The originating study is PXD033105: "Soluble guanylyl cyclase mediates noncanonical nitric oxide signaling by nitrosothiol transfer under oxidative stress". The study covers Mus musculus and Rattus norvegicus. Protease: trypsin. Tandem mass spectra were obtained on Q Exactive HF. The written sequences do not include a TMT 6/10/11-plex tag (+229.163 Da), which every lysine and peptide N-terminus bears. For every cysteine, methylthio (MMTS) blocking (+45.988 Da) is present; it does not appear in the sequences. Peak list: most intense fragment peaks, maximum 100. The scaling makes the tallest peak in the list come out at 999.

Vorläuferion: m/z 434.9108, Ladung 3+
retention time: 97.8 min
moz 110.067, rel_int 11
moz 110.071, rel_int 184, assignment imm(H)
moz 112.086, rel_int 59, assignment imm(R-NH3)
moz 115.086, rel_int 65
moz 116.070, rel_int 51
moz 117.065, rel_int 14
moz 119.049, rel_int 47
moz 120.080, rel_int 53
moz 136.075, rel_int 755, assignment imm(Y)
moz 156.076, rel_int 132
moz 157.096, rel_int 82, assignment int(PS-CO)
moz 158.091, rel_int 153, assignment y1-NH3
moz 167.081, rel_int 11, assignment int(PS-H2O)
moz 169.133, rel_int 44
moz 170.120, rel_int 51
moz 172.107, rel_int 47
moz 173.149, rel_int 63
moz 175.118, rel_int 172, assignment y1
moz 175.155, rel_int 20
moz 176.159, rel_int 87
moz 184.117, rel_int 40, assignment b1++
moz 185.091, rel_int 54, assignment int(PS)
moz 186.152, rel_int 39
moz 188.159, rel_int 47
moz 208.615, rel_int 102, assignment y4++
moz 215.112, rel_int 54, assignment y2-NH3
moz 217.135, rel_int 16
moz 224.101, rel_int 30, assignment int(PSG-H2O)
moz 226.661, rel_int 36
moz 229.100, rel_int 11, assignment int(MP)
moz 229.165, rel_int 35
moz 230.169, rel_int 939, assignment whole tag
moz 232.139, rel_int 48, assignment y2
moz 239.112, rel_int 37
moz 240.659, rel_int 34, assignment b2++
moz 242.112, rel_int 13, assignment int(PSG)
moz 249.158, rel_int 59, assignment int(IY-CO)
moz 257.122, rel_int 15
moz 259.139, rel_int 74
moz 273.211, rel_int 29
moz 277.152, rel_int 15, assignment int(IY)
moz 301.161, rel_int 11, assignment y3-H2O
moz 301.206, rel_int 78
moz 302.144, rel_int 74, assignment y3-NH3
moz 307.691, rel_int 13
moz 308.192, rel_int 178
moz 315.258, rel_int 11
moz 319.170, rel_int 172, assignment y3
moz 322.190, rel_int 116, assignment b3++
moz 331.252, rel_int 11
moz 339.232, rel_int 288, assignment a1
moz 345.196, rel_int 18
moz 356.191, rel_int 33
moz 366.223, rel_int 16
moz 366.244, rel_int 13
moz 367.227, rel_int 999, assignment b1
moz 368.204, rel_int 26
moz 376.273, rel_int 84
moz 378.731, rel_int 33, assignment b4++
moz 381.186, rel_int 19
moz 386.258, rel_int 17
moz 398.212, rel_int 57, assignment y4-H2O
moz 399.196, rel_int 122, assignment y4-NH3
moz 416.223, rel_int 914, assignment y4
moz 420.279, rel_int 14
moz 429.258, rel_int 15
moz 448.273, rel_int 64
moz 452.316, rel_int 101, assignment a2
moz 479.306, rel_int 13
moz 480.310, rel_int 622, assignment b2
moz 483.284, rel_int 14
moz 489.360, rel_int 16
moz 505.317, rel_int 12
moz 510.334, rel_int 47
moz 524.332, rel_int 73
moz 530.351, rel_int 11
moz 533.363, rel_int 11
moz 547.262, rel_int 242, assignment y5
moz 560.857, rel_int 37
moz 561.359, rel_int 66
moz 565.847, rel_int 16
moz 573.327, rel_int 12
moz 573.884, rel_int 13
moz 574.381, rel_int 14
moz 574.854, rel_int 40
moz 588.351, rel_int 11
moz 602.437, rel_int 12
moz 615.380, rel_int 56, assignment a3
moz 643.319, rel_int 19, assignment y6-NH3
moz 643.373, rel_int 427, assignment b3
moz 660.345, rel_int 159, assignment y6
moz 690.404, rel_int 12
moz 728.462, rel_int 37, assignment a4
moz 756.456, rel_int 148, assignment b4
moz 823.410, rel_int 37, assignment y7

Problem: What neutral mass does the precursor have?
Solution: With 1.00728 as the proton mass, (m/z − 1.00728) × 3 = 1301.711 Da.

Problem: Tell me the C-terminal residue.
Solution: The residue is arginine (R).

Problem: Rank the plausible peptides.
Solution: HIYLMPSGR 99%